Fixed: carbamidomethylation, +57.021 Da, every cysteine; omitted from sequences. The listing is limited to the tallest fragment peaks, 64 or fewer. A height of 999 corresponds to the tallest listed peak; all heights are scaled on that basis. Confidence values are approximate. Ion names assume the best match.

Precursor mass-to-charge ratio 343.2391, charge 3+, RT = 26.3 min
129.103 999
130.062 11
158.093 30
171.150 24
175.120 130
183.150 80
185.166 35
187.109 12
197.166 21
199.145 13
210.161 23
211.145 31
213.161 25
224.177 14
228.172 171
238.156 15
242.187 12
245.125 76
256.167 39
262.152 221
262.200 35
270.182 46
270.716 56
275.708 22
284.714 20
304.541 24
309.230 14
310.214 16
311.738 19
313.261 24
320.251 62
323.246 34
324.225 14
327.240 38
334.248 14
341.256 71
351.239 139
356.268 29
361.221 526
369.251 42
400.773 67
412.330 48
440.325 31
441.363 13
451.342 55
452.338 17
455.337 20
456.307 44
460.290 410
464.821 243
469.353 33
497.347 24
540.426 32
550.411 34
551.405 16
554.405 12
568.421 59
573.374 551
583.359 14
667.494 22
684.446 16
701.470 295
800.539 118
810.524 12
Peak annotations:
175.120,y(1)
262.152,y(2)
361.221,y(3)
460.290,y(4)
573.374,y(5)
701.470,y(6)
351.239,y(6) 2+
800.539,y(7)
400.773,y(7) 2+
464.821,y(8) 2+
228.172,b(2)
327.240,b(3)
455.337,b(4)
568.421,b(5)
284.714,b(5) 2+
667.494,b(6)
334.248,b(6) 2+
158.093,y(1)-NH3
245.125,y(2)-NH3
684.446,y(6)-NH3
456.307,y(8)-NH3 2+
210.161,b(2)-H2O
211.145,b(2)-NH3
309.230,b(3)-H2O
310.214,b(3)-NH3
550.411,b(5)-H2O
275.708,b(5)-H2O 2+
540.426,a(5)
171.150,VV-CO internal
185.166,LV-CO internal
187.109,VS internal
199.145,VV internal
213.161,LV internal
242.187,KL internal
341.256,VKL internal
356.268,KVK internal
440.325,VKLV internal
469.353,KVKL internal
Ranking:
- VKVKLVVSR (confidence 99%)
Monoisotopic mass: 1026.6913 Da
Intensity explained: 68%
Cleavages seen: 8 of 8
Order not shown by the fragments: none

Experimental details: The sample was sourced from Homo sapiens. The peptides come from proteins digested with trypsin. Fragmented using HCD.